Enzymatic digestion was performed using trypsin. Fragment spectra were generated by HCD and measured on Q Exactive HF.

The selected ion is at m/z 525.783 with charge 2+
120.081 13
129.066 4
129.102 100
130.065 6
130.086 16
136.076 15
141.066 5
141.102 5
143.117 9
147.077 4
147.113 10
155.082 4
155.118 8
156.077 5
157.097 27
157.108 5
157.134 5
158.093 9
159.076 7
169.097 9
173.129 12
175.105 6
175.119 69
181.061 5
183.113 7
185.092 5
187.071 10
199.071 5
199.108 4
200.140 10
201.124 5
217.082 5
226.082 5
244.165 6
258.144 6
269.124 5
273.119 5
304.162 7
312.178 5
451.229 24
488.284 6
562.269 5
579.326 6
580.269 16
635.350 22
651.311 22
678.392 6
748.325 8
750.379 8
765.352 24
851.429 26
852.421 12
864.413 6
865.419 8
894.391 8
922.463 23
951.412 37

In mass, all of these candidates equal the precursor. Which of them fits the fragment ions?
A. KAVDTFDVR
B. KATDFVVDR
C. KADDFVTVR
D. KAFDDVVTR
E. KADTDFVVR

(B)
b and y ions with a match: 5 for A, 7 for B, 4 for C, 4 for D and 5 for E.

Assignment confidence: confident
What each peak is: 120.081 is immonium F, 157.108 is y1-H2O, 158.093 is y1-NH3, 175.119 is y1, 183.113 is b2-NH3, 200.140 is b2, 273.119 is y2-NH3, 488.284 is y4, 635.350 is y5, 750.379 is y6, 851.429 is y7, 922.463 is y8